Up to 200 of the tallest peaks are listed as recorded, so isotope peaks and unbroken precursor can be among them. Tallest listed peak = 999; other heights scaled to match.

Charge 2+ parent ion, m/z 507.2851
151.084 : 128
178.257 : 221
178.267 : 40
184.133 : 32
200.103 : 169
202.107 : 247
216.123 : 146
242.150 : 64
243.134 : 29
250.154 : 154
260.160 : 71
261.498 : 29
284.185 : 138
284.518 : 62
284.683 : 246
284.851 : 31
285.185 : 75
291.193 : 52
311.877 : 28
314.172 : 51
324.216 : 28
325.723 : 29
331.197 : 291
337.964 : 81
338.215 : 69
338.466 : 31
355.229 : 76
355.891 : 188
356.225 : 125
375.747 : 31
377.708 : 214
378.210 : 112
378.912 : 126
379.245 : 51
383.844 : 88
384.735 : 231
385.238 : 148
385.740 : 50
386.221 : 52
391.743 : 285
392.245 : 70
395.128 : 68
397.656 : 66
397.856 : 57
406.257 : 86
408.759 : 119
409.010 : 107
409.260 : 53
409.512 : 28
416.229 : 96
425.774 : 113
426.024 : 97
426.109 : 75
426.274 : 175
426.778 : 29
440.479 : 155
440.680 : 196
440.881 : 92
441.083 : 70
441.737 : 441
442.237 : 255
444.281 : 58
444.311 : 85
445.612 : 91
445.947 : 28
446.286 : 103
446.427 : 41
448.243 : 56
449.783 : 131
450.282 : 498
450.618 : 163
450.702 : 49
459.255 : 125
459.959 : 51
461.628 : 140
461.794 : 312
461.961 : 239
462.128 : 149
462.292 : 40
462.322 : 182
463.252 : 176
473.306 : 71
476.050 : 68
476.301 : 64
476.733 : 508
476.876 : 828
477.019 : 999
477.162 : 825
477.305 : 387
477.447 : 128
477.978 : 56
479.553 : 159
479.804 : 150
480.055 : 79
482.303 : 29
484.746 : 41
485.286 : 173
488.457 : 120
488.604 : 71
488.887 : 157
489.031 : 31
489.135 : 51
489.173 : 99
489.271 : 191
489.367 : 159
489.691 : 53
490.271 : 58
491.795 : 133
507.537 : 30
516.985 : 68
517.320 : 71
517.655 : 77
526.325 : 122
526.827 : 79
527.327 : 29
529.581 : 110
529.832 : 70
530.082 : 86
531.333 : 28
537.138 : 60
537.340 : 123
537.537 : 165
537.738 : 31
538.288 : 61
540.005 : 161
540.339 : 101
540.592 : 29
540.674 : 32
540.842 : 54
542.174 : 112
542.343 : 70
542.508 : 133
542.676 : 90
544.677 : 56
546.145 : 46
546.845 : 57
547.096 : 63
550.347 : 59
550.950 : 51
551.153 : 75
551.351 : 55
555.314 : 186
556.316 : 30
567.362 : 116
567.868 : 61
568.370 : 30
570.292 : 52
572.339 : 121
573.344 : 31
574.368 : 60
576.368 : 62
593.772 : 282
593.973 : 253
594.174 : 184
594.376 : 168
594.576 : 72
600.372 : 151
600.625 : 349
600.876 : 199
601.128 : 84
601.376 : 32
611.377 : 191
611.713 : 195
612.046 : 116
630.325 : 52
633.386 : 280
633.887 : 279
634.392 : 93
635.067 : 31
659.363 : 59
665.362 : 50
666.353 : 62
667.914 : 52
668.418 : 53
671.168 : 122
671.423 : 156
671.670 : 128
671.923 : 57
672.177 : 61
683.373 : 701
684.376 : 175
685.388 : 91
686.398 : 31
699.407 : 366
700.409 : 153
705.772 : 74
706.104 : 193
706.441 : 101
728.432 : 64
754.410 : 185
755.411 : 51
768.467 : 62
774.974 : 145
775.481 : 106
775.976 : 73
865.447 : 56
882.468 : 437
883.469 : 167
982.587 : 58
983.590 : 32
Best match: QIAELQAQI
Estimated confidence: 0.90
Monoisotopic mass: 1012.5553 Da; Explained intensity: 11%; Bond coverage: 6 of 8
Assigned peaks: 260.160 = y2, 331.197 = y3, 459.255 = y4, 572.339 = y5, 242.150 = b2, 555.314 = b5, 683.373 = b6, 754.410 = b7, 882.468 = b8, 243.134 = y2-NH3, 314.172 = y3-NH3, 538.288 = b5-NH3, 665.362 = b6-H2O, 865.447 = b8-NH3, 556.316 = b5 iso1, 573.344 = y5 iso1, 684.376 = b6 iso1, 755.411 = b7 iso1, 883.469 = b8 iso1

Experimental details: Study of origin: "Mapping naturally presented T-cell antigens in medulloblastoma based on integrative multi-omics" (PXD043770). The sample was prepared from Homo sapiens. Was there a digestion step? No, the peptides were measured without protease treatment. Spectra were acquired by CID fragmentation; the instrument was Orbitrap Fusion Lumos.